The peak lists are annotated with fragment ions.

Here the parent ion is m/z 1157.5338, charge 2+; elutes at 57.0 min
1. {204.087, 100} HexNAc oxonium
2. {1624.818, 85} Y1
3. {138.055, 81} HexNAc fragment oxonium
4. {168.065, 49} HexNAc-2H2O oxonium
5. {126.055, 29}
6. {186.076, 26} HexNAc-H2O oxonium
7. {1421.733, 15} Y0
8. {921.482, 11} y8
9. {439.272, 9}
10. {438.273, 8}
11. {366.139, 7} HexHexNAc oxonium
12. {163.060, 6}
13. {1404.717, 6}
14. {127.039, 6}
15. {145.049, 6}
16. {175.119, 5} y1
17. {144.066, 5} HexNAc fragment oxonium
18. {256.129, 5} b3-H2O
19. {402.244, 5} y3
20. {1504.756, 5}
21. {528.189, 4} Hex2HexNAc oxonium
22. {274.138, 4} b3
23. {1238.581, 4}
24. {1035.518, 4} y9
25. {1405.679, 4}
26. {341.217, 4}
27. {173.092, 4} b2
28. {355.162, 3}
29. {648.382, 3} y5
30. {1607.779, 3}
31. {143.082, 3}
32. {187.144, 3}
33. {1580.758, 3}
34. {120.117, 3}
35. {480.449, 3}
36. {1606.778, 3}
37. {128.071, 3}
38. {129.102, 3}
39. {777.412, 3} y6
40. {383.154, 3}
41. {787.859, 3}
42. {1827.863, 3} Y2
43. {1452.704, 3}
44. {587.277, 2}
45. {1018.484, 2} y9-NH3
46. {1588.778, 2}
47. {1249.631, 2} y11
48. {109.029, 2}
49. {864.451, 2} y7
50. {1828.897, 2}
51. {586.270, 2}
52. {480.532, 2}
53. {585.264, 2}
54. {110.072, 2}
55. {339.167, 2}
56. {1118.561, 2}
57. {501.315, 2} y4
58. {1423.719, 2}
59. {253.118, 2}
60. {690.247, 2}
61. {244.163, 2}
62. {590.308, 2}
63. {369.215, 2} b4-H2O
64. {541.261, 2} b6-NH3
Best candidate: TATIN[Glycan:HexNAc2Hex3]GSEFVNLR (90%)
Modifications: an N-glycan of composition HexNAc2Hex3 on N5; Calculated mass: 2313.0483 Da; Matched intensity: 73%; Backbone bonds with an ion: 10 of 12; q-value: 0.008; Precursor neutral mass: 2313.053 Da; Residues whose order the peaks leave open: T1-A2, N11-L12

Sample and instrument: Organism: Drosophila melanogaster. The protein sample was treated with trypsin for digestion. Spectra were recorded on Q Exactive using HCD fragmentation.